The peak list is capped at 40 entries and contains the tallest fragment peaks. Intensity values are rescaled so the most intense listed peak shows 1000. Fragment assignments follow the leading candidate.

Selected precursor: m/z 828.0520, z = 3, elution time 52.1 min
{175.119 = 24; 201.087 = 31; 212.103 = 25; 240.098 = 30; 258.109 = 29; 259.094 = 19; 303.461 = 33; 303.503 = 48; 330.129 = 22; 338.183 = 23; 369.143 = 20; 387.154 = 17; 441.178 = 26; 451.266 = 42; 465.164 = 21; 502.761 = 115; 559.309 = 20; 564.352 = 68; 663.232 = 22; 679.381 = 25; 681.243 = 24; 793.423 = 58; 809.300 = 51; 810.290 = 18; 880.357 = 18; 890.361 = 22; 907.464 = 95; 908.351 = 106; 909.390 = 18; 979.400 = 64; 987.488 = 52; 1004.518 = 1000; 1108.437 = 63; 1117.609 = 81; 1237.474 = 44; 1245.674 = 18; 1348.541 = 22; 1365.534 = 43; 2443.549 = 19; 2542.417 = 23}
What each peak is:
ion	m/z
y1 +R	175.12
y2 +Y	338.18
y3 +L	451.27
y4 +I	564.35
y5 +D	679.38
y6 +N	793.42
y7 +N	907.46
y8 +P	1004.52
y8^2	502.76
y9 +L	1117.61
y9^2	559.31
y10 +Q	1245.67
b4	465.16
b6 +SE	681.24
b7 +Q	809.30
b8 +V	908.35
b9 +A	979.40
b10 +E	1108.44
b11 +E	1237.47
b12 +Q	1365.53
y8-NH3	987.49
b6-H2O	663.23
b8-H2O	890.36
b12-NH3	1348.54
AE internal	201.09
PN internal	212.10
EQ-H2O internal	240.10
EQ internal	258.11
EE internal	259.09
AEE internal	330.13
EEQ-H2O internal	369.14
EEQ internal	387.15
Shortlist:
- YGDESEQVAEEQLPNNDILYR (near certain, 99%)
Mods: none | Theoretical neutral mass: 2481.1296 Da | Precursor error: +1.8 ppm | Matched intensity: 92% | Bond coverage: 16 of 20 | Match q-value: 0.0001 | Organism: Drosophila melanogaster | Observed mass: 2481.134 Da

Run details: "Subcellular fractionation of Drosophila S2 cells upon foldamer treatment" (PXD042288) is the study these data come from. Material from Drosophila melanogaster was analysed. The sample: material: cultured cells; medium: Schneider's Drosophila medium; time: 48 h. The digesting enzyme was trypsin. Setup: Q Exactive HF, HCD.